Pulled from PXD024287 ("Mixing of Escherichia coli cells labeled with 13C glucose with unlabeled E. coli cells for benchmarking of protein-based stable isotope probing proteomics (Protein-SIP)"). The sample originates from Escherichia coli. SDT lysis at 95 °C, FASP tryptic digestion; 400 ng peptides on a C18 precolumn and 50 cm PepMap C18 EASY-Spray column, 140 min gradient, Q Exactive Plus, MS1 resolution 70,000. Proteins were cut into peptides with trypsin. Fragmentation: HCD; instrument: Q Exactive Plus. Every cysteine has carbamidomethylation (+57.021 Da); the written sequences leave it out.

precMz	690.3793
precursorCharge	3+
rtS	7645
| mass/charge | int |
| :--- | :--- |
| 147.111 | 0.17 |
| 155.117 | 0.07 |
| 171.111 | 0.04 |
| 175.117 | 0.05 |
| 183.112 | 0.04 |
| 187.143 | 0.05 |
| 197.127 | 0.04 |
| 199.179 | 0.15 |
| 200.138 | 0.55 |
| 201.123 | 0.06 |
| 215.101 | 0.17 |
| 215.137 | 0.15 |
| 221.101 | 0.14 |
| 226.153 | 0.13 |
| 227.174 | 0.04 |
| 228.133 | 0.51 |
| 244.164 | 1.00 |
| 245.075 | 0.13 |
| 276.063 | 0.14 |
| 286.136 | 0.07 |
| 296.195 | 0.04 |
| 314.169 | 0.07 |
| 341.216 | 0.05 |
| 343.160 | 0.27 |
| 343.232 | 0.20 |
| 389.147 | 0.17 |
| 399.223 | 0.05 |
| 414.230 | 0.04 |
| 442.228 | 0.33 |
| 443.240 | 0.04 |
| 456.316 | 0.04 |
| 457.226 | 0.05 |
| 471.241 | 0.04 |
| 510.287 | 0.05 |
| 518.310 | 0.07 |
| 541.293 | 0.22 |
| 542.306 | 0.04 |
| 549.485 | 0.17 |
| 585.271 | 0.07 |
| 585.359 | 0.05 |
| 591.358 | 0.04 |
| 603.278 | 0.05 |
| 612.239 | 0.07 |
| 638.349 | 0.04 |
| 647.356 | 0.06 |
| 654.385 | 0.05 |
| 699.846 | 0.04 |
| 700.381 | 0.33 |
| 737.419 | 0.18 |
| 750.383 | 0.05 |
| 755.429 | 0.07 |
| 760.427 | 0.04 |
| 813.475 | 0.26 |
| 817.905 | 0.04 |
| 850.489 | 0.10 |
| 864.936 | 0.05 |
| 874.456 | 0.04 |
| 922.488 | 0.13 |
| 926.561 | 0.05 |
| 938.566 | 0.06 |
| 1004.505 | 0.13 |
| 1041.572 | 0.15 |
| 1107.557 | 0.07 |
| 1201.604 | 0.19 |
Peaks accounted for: 244.164 y2, 200.138 a2, 228.133 b2, 700.381 y6, 442.228 b4, 343.160 b3, 813.475 y7, 541.293 b5, 343.232 y3, 1201.604 y10, 737.419 b7-H2O, 147.111 y1, 215.101 internal DV, 389.147 internal ICD, 215.137 internal LT, 1041.572 y9, 199.179 internal LL-CO, 276.063 internal CD, 226.153 y2-H2O, 245.075 internal DE, 850.489 b8-H2O, 314.169 internal DVV, 755.429 b7, 585.359 y5, 926.561 y8, 654.385 b6, 457.226 internal DLLD, 187.143 internal LT-CO, 456.316 y4, 227.174 internal LL, 699.846 y12-NH3 2+, 471.241 internal LLDE, 197.127 internal VP, 414.230 a4
Peptide call: NIDVVLTICDLLDEIVPK, 0.99
Theoretical neutral mass: 2068.1126 Da | Precursor mass error: +1.7 ppm | Matched intensity: 76% | Bonds covered: 16 of 17 | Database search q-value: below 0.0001 | Organism: Escherichia coli